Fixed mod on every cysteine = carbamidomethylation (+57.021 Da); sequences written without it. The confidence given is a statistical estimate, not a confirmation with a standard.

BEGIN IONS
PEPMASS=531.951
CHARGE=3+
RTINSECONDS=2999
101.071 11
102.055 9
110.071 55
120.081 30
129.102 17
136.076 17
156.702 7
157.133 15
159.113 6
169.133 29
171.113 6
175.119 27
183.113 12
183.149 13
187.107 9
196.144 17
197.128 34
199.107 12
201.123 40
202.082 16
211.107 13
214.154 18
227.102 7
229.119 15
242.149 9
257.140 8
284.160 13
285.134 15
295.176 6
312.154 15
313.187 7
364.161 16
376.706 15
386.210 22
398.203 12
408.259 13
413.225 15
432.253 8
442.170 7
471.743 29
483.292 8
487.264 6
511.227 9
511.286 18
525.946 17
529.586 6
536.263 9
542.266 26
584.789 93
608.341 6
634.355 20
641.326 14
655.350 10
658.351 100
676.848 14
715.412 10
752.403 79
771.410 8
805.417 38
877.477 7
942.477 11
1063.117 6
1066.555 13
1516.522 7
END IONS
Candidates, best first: {"QLALPEHFPEKER": "99%"}
Molecular formula: C72H112N20O21
Monoisotopic mass: 1592.8311 Da
Matched intensity: 54%
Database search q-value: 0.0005
Order not fixed by the main ion series: Q1-L2, P9-E10, K11-E12
Labelled peaks: y1 +R 175.119; y3 +KE 432.253; y5 +PE 658.351; y6 +F 805.417; y7 +H 942.477; y7^2+ 471.743; y8^2+ +E 536.263; y9^2+ +P 584.789; y10^2+ +L 641.326; y11^2+ +A 676.848; b2 +QL 242.149; b3 +A 313.187; b3-H2O 295.176; b4-H2O 408.259; b6-H2O 634.355; b7-H2O 771.410; b7-H2O^2+ 386.210; a1 101.071; a2 214.154; prec-H2O^3+ 525.946; int(PE-CO) 199.107; int(PE) 227.102; int(HF-CO) 257.140; int(HF) 285.134; int(PEH) 364.161; int(PEHF) 511.227; E immonium 102.055; H immonium 110.071; F immonium 120.081

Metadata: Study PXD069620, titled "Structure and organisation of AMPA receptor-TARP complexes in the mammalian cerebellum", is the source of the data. The sample is from Sus scrofa domesticus. Native AMPA receptor complexes were purified from pig cerebellar synaptosomes with a GluA4-selective nanobody and analysed by label-free semi-quantitative proteomics to define core subunit and auxiliary subunit (TARP) composition. Triplicate purifications compared digitonin solubilisation, solubilisation with LMNG, and digitonin solubilisation after immunodepletion of GluA2. Recorded for this sample: material: cerebellar synaptosome AMPA receptor complexes; treatment: GluA4 nanobody (Nb74) pull-down. Digestion was done with trypsin. Acquired on Q Exactive Plus with HCD.